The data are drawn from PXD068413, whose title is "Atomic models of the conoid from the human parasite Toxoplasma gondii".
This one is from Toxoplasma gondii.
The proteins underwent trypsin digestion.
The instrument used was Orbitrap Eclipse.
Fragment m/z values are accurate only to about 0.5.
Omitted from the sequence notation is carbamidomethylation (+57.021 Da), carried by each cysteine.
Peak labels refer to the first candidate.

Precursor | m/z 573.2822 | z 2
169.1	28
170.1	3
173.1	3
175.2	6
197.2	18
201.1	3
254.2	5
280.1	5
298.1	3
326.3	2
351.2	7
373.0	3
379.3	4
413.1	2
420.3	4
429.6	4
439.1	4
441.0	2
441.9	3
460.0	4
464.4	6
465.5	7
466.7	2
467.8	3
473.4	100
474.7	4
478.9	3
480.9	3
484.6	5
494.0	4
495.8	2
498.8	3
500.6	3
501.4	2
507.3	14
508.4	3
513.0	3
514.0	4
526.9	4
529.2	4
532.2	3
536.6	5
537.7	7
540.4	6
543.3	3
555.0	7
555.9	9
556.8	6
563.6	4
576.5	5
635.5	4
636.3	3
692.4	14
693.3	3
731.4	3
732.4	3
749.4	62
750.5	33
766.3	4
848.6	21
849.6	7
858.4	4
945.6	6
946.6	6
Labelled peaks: 175.2 (y_1 +R), 420.3 (y_4 +SSA), 507.3 (y_5 +S), 635.5 (y_6 +Q), 692.4 (y_7 +G), 749.4 (y_8 +G), 848.6 (y_9 +V), 945.6 (y_10 +P), 473.4 (y_10^2), 201.1 (b_2 +EA), 731.4 (y_8-H2O), 732.4 (y_8-NH3), 280.1 (b_3-H2O), 379.3 (b_4-H2O), 508.4 (y_5 13C), 693.3 (y_7 13C), 750.5 (y_8 13C), 849.6 (y_9 13C)
First choice: EAPVGGQSSSAR
Match confidence: 99%
Mods: none
Precursor mass error: +2.3 ppm
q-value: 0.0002
Taxon: Toxoplasma gondii
Order taken from the database: E1-A2, S9-A11